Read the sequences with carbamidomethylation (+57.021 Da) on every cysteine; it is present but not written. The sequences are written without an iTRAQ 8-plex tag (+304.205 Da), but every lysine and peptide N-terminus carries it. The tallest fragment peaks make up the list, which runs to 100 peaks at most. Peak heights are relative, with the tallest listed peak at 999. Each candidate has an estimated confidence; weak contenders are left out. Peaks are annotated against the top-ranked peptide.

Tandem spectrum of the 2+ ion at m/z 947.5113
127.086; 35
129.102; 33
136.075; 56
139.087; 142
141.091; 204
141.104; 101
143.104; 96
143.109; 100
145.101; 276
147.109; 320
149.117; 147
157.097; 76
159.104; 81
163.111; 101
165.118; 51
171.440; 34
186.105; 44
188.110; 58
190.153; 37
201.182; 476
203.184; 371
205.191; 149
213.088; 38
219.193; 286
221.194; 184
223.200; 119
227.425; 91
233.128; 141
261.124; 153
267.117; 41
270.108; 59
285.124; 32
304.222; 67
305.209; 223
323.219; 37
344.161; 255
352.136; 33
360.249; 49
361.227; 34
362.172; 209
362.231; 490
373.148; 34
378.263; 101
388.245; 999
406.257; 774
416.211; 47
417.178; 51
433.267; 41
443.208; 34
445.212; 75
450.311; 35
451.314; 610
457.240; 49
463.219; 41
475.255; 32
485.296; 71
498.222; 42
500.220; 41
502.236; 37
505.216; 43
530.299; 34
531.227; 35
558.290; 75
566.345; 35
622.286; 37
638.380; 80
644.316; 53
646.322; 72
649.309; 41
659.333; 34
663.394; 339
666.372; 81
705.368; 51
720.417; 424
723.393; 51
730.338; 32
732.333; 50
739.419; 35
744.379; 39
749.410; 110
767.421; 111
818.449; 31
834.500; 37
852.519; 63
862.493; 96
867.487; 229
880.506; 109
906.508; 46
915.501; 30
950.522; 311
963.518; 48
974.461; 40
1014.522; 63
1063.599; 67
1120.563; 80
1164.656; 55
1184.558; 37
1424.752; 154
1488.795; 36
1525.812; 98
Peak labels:
| m/z | ion |
|---|---|
| 136.075 | imm(Y) |
| 270.108 | internal-GPD |
| 305.209 | tag ion |
| 344.161 | internal-PYT-H2O |
| 362.172 | internal-PYT |
| 378.263 | a(1) |
| 406.257 | b(1) |
| 417.178 | internal-FGPD |
| 451.314 | y(1) |
| 475.255 | internal-PYTI |
| 485.296 | b(2)-H2O |
| 566.345 | y(2) |
| 622.286 | internal-PYTIM[+15.9949] |
| 638.380 | a(3) |
| 663.394 | y(3) |
| 666.372 | b(3) |
| 720.417 | y(4) |
| 749.410 | b(4)-H2O |
| 767.421 | b(4) |
| 862.493 | b(5)-H2O |
| 867.487 | y(5) |
| 880.506 | b(5) |
| 950.522 | y(6)-CH4SO |
| 1014.522 | y(6) |
| 1063.599 | y(7)-CH4SO |
| 1164.656 | y(8)-CH4SO |
Likeliest peptide: TPYTIM[+15.9949]FGPDK 0.99
Precursor error: -4.6 ppm | Matched intensity: 38% | Cleavages seen: 9 of 10 | Measured neutral mass: 1893.008 Da | Order not shown by the fragments: P2-Y3

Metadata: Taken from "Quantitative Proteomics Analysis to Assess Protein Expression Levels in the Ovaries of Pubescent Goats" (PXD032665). Organism(s): Capra hircus. Proteins were cut into peptides with trypsin. Spectrometer: Q Exactive HF.